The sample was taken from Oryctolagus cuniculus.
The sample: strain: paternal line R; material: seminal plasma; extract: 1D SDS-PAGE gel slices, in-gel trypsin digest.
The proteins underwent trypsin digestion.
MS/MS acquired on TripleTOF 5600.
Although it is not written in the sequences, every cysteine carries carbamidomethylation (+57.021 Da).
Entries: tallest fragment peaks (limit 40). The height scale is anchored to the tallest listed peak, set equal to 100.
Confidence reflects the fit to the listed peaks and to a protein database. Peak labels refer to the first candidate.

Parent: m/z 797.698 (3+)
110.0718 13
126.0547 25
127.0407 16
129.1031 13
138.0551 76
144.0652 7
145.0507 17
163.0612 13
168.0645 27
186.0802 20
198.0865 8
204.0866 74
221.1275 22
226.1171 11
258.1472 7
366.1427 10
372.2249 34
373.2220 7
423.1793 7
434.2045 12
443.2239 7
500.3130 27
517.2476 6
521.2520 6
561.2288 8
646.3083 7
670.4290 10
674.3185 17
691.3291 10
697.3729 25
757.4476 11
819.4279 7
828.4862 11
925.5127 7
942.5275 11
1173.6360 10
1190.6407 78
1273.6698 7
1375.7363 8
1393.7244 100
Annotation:
y3+ +PQK 372.2249
y4+ +K 500.3130
y6+ +GI 670.4290
y7+ +S 757.4476
y8+ +A 828.4862
y9+ +N 942.5275
b4+ 434.2045
b7+ +SGI 691.3291
b8+ +K 819.4279
y2-NH3+ 258.1472
y9-NH3+ 925.5127
b6-NH3+ 561.2288
b7-NH3+ 674.3185
a2+ 221.1275
ox HexNAc fragment 138.0551
ox HexNAc fragment 144.0652
ox HexNAc-2H2O 168.0645
ox HexNAc 204.0866
ox HexHexNAc 366.1427
Y1++ 697.3729
Y0+ 1190.6407
Y1+ 1393.7244
int(PQ) 226.1171
Candidate sequences:
1. TFNASGIKPQK, glycosylated (about 1200 Da of glycan, composition uncertain) (probable)
Measured neutral mass: 2390.072 Da